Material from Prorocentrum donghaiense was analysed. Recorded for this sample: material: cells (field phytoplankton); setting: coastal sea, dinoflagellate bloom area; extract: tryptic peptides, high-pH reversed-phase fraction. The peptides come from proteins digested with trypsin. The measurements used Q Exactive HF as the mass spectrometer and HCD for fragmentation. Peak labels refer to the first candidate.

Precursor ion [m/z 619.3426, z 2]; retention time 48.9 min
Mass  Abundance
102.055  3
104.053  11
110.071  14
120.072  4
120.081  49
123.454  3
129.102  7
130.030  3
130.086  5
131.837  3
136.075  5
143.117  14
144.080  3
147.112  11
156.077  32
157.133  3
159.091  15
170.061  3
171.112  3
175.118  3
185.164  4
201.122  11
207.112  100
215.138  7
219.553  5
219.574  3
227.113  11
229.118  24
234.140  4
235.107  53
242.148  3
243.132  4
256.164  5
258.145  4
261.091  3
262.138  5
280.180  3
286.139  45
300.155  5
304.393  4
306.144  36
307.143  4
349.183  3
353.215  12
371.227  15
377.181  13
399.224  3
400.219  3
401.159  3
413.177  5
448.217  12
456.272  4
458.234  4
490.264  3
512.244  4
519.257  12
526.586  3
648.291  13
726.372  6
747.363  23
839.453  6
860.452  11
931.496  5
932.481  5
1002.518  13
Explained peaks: 156.08 [y(1)], 227.11 [y(2)], 413.18 [y(4)], 512.24 [y(5)], 726.37 [y(7)], 839.45 [y(8)], 229.12 [b(2)], 286.14 [b(3)], 399.22 [b(4)], 201.12 [a(2)], 258.15 [a(3)], 371.23 [a(4)], 110.07 [Imm-H]
Candidate: LDGILTLVDAAH
Conf.: confident
Modified residues: none; Formula: C55H92N14O18; Error: -0.6 ppm; Cleavages seen: 8 of 11; Precursor neutral mass: 1236.671 Da